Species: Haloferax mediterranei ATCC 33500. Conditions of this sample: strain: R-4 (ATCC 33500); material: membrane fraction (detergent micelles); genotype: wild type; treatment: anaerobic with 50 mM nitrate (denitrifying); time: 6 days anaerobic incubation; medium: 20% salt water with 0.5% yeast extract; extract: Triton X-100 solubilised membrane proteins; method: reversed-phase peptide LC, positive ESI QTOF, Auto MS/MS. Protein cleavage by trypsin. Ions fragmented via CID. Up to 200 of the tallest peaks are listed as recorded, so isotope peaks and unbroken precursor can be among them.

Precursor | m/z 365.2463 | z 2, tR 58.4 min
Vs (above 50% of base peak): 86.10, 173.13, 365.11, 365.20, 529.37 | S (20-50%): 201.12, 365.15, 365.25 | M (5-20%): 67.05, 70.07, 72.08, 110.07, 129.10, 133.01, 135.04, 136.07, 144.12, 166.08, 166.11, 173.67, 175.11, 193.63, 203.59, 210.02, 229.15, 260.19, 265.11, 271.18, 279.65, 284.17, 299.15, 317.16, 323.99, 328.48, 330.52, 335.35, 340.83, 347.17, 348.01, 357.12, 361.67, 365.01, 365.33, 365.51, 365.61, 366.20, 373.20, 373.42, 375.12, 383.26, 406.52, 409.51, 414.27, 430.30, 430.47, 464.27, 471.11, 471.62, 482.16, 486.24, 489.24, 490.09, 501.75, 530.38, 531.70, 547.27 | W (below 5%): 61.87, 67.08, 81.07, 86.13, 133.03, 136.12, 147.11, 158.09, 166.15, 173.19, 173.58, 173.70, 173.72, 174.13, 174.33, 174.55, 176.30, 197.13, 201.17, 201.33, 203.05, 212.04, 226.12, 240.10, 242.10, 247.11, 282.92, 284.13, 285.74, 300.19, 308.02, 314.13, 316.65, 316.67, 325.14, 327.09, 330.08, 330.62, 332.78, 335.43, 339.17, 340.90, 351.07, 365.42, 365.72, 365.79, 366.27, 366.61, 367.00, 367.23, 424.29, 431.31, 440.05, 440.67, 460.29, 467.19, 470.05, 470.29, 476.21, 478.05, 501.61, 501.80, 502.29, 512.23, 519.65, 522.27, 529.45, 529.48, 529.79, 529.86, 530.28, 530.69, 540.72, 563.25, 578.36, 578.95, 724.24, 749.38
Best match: SIVGLLK 70%; else none of these 30%
Peak labels:
147.11: y1
260.19: y2
430.30: y4
529.37: y5
201.12: b2
300.19: b3
470.29: b5
129.10: y1-H2O
173.13: a2
365.25: precursor++
383.26: int(IVGL)
72.08: V immonium
86.10: L/I immonium